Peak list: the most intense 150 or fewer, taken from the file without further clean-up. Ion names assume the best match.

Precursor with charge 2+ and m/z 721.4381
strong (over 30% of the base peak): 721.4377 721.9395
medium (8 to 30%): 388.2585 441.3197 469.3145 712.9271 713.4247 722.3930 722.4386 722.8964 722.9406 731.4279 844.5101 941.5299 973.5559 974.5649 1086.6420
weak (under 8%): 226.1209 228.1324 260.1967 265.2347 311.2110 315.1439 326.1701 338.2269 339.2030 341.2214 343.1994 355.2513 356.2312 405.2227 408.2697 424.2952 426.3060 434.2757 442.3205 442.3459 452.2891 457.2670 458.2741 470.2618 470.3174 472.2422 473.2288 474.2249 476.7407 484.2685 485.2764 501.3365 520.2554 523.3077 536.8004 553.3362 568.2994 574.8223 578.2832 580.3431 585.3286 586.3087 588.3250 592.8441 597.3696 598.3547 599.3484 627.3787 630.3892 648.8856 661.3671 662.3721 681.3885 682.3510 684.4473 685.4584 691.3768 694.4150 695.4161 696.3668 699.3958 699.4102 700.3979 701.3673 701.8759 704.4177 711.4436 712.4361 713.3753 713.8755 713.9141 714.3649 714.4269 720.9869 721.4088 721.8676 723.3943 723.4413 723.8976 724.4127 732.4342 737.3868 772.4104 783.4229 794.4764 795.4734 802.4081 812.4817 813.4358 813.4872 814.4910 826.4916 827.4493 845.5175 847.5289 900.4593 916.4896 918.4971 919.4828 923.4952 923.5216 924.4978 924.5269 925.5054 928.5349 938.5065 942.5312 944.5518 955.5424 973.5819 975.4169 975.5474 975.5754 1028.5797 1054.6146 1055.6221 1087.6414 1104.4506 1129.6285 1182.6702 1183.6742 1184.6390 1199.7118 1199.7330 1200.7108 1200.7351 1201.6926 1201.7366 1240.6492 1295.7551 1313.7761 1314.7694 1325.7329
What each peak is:
226.1209: b2-NH3
228.1324: int NL
260.1967: y2
339.2030: b3-NH3
356.2312: b3
388.2585: y3
441.3197: a4
442.3205: a4 13C
452.2891: b4-NH3
457.2670: int IELT
458.2741: int IELT 13C
469.3145: b4
470.2618: int NLIE
470.3174: b4 13C
472.2422: int TELQ
501.3365: y4
580.3431: b5-H2O
598.3547: b5
630.3892: y5
648.8856: y11-NH3(2+)
694.4150: b6-NH3
711.4436: b6
712.4361: prec-H2O(2+)
712.9271: prec-NH3(2+)
713.4247: prec-NH3(2+) 13C
721.4377: prec(2+)
721.9395: prec(2+) 13C
722.4386: prec(2+) 13C2
722.9406: prec(2+) 13C3
731.4279: y6
732.4342: y6 13C
794.4764: b7-H2O
795.4734: b7-NH3
812.4817: b7
813.4872: b7 13C
826.4916: y7-H2O
844.5101: y7
845.5175: y7 13C
923.5216: b8-H2O
924.4978: b8-NH3
924.5269: b8-H2O 13C
925.5054: b8-NH3 13C
941.5299: b8
942.5312: b8 13C
955.5424: y8-H2O
973.5559: y8
974.5649: y8 13C
975.5754: y8 13C2
1054.6146: b9
1055.6221: b9 13C
1086.6420: y9
1087.6414: y9 13C
1182.6702: b10
1199.7330: y10
1200.7351: y10 13C
1201.7366: y10 13C2
1295.7551: b11
1313.7761: y11
Best candidate: KNLIELTELQIK
Assignment confidence: 0.99
Next best: nothing close
Modified residues: none
Error: +4.5 ppm
Intensity explained: 69%
Residues the ladder does not order: none

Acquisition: Sampled organism(s): Adineta vaga. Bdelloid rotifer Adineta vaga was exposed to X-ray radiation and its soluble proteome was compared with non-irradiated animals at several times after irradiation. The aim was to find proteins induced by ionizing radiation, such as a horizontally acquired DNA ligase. Sample conditions: material: whole animal soluble protein extract. The protein sample was treated with trypsin for digestion. Spectra from timsTOF Pro.